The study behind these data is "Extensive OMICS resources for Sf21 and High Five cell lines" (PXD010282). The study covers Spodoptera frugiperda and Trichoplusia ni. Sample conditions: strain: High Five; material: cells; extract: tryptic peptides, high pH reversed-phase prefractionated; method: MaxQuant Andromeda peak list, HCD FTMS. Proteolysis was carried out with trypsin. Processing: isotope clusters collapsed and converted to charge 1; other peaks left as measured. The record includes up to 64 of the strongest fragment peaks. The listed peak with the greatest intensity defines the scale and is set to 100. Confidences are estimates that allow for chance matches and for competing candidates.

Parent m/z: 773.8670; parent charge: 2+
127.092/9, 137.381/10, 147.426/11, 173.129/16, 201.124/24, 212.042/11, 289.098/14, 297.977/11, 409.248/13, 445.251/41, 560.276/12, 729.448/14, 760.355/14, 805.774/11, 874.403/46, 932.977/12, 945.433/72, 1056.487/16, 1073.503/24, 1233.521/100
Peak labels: y5 = 445.251, y6 = 560.276, y8 = 760.355, y9 = 874.403, y10 = 945.433, y11 = 1073.503, y12 = 1233.521, b2 = 201.124, y11-NH3 = 1056.487, a2 = 173.129, int C[+57.0215]Q = 289.098
Possible peptides:
1. SLIC[+57.0215]QANEADAAAGR	0.99
Theoretical neutral mass: 1545.7206 Da; Share of listed intensity explained: 79%; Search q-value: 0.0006; Observed mass: 1545.719 Da; Specificity: one end was not made by the enzyme; Stretches of unproven order: S1-L2, E8-A9, A11-R15